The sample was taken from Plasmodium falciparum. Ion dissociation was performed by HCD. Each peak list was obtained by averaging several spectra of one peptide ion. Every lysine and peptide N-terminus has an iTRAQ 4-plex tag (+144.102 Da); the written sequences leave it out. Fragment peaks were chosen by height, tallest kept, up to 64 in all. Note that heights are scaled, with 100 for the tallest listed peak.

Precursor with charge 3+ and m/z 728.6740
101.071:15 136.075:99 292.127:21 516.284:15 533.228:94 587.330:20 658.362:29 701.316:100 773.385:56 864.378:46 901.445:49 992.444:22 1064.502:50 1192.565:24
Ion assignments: 516.28 is y4; 587.33 is y5; 658.36 is y6; 773.39 is y7; 901.45 is y8; 1064.50 is y9; 1192.57 is y10; 533.23 is b4; 701.32 is b6; 864.38 is b7; 992.44 is b8; 292.13 is int. YQ; 101.07 is imm Q; 136.08 is imm Y
Candidate peptides:
  GESDPAYQQYQDAANNLR	firm, 99%
Modified residues: only the fixed ones; Formula: C89[13C]3H138N27[15N]O34; Theoretical neutral mass: 2183.0001 Da; Share of listed intensity explained: 100%